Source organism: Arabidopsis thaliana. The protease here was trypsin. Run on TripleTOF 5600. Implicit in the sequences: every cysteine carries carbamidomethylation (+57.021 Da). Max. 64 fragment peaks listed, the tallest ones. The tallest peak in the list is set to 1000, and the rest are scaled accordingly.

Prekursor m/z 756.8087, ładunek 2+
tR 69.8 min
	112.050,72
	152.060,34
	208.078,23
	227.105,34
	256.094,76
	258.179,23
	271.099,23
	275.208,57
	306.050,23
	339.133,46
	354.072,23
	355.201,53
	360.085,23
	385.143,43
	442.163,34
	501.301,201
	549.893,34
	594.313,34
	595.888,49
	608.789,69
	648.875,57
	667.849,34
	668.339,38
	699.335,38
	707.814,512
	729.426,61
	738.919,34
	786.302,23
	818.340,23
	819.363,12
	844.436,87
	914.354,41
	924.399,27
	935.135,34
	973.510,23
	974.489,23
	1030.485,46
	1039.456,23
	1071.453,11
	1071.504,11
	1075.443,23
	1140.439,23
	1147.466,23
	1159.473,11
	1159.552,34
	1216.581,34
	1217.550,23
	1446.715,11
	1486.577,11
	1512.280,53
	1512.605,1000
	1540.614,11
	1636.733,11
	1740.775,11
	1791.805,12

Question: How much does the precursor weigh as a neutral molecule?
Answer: Using (m/z − 1.00728) × 2, the mass is 1511.603 Da.

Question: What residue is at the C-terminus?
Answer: Lysine, K.

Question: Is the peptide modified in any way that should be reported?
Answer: Yes (phosphorylation on S1).

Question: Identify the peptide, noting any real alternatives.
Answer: S[+79.9663]EGEGEDVEPEKK - secure, 99%

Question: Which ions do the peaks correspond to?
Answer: prec at 1512.61; prec-H3PO4++ at 707.81; y4 at 501.30; y7 at 844.44; b3-H3PO4 at 256.09; y11++ at 608.79; y6 at 729.43; y2 at 275.21; y9 at 1030.49; b9-H3PO4 at 914.35; b5-H3PO4 at 442.16; y10 at 1159.55; y11 at 1216.58; y2-NH3 at 258.18; b3 at 354.07; b11-H3PO4 at 1140.44

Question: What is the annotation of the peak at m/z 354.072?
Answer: The ion b3 gives the peak at m/z 354.072; it corresponds to the first 3 residues (SEG), charge 1+.

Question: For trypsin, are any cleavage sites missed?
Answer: After K12; 1 in total.

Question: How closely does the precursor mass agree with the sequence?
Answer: The deviation from the calculated m/z of 756.8087 is 0.0 ppm.

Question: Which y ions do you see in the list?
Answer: y2, y4, y6, y7, y9, y10 and y11.